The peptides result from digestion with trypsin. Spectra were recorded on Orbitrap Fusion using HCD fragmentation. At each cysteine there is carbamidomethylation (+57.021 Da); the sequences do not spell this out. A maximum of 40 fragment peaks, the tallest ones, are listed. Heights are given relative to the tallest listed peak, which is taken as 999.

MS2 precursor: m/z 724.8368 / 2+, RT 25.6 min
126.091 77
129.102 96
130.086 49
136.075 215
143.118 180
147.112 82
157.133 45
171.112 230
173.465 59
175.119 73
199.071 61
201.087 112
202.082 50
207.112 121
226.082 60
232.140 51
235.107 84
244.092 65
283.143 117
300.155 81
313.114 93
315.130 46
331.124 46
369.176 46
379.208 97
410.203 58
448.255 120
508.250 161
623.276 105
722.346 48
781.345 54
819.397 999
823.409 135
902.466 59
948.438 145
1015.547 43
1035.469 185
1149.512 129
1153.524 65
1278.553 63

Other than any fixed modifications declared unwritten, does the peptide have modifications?
None.

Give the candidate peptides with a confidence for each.
1) VAENSEPVDEFGR | 99%

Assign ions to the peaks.
* 143.12 = a2
* 171.11 = b2
* 175.12 = y1
* 201.09 = internal AE
* 202.08 = internal NS
* 226.08 = internal EN-H2O
* 232.14 = y2
* 244.09 = internal EN
* 300.16 = b3
* 313.11 = internal ENS-H2O
* 315.13 = internal AEN
* 331.12 = internal ENS
* 379.21 = y3
* 410.20 = y7++
* 508.25 = y4
* 623.28 = y5
* 722.35 = y6
* 819.40 = y7
* 948.44 = y8
* 1035.47 = y9
* 1149.51 = y10
* 1278.55 = y11